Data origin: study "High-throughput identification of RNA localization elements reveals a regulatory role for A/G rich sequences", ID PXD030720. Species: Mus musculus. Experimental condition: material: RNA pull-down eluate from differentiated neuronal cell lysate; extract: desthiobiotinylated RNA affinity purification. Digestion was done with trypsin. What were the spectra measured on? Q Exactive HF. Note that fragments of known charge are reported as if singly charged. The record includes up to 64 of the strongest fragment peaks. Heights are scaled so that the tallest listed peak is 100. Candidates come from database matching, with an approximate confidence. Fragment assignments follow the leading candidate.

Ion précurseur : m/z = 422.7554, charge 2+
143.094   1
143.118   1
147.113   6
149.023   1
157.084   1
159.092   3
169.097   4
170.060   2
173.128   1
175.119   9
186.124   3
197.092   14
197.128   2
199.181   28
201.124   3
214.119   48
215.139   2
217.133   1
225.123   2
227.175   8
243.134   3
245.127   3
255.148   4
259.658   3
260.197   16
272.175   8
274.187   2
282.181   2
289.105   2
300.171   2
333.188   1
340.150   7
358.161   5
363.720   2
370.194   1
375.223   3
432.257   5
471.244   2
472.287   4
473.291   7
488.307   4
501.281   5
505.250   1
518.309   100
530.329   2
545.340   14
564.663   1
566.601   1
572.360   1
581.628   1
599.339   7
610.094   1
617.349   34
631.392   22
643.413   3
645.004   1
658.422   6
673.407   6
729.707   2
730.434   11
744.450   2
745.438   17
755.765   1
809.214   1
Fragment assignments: 175.119: y1 +R, 274.187: y2 +V, 518.309: y4 +PF, 259.658: y4²⁺, 631.392: y5 +I, 745.438: y6 +N, 214.119: b2 +VN, 501.281: y4-NH3, 197.092: b2-NH3, 186.124: a2, 217.133: int PF-CO, 245.127: int PF
Candidate: VNIPFVR, probability 98%
Chemical formula: C40H65N11O9; Mass error: -0.5 ppm; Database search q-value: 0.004; Measured neutral mass: 843.496 Da; Stretches of unproven order: P4-F5